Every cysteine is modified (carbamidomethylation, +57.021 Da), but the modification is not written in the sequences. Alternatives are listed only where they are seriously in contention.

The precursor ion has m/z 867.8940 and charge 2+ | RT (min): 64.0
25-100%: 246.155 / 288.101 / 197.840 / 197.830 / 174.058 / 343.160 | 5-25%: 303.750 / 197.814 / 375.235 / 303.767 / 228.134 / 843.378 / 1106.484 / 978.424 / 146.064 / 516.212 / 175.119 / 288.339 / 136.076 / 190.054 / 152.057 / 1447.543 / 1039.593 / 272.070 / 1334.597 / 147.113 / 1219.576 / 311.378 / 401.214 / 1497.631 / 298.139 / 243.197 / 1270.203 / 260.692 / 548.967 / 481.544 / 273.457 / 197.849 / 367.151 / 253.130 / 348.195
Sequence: [Acetyl]-MNLDIQCEQLSDAR (99%)
Modifications: acetylation on the N-terminus
Precursor mass error: +1.3 ppm
Explained intensity: 39%
Bond coverage: 8 of 13
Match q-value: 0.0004
Source protein: Ribonuclease inhibitor (RNH1, A0A3Q2GW51)
Residues: 228-241
Protein's organism: Equus caballus
Precursor neutral mass: 1733.773 Da
Order not shown by the fragments: C7-D12
Peaks accounted for: y1+ at 175.12 | y2+ at 246.16 | y8+ at 978.42 | y9+ at 1106.48 | y10+ at 1219.58 | y11+ at 1334.60 | b1+ at 174.06 | b2+ at 288.10 | b4+ at 516.21 | a1+ at 146.06 | internal NLD at 343.16

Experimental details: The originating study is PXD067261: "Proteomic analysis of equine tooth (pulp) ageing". The sample is from Equus caballus. Sample details: material: dental pulp of cheek tooth; extract: guanidine hydrochloride extract. Enzyme used for proteolysis: trypsin. The mass spectrometer was Q Exactive HF.